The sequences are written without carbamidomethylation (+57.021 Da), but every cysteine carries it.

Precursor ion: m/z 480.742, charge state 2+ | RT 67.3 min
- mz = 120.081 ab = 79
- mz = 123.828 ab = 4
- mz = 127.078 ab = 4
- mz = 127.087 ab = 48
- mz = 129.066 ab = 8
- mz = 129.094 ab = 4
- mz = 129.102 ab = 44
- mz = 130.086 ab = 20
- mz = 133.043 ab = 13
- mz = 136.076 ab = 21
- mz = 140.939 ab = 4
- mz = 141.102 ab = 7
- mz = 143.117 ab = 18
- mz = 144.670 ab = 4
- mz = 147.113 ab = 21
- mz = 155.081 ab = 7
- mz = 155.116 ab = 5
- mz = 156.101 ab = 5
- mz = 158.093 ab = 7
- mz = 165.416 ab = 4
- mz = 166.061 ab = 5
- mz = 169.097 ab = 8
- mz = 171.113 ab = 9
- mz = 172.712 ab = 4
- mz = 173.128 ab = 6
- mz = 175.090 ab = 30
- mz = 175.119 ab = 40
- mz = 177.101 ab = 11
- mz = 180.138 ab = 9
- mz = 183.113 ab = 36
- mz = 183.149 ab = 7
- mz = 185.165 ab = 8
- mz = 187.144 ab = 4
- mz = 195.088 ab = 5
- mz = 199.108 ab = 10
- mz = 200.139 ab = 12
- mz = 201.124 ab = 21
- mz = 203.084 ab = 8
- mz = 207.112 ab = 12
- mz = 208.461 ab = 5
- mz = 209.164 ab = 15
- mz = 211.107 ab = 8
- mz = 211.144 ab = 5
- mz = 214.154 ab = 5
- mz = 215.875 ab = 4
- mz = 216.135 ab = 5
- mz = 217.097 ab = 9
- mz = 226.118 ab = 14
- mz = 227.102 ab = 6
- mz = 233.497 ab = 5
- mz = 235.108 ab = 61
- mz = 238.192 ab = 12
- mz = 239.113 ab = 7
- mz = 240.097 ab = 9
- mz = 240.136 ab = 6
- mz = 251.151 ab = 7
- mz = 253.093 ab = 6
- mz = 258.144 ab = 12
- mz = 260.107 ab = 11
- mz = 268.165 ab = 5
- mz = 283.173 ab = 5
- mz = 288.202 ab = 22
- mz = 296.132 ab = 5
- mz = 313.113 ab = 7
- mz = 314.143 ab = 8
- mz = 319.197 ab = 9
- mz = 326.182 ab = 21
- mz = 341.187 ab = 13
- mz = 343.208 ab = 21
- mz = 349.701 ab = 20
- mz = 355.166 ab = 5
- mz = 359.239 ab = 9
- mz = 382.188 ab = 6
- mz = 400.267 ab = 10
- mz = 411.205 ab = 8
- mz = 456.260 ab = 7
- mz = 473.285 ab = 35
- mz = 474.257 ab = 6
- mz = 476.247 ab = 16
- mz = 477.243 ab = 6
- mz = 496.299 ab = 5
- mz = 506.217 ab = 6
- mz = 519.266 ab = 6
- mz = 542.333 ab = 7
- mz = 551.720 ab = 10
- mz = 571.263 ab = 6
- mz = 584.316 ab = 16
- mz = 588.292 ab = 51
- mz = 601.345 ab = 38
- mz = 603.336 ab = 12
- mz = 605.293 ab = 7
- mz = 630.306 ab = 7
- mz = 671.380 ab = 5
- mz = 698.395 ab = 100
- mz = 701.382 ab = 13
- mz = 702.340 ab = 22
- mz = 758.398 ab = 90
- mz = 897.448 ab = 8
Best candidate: AMGINMPAR [0.99]
PTMs: none
Calculated mass: 959.4681 Da
Intensity explained: 21%
Protein: Exosome RNA helicase MTR4 (MTREX, P42285)
Position in protein: 486-494
Neutral mass: 959.469 Da
Termini: one end was not made by the enzyme
Residues whose order the peaks leave open: A1-M2, N5-M6, P7-A8
What each peak is: 175.119 y1; 343.208 y3; 588.292 y5; 701.382 y6; 758.398 y7; 203.084 b2; 260.107 b3; 158.093 y1-17; 326.182 y3-17; 571.263 y5-17; 175.090 a2

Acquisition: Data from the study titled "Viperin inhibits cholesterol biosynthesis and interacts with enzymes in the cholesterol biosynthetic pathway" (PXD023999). The sample analysed here came from Homo sapiens. Conditions of this sample: strain: HEK293T; material: cells; genotype: 3x-FLAG-viperin overexpression; treatment: anti-FLAG pull-down; extract: anti-FLAG immunoprecipitation. The proteins were cleaved with trypsin. Instrument: Orbitrap Fusion (fragmentation by HCD).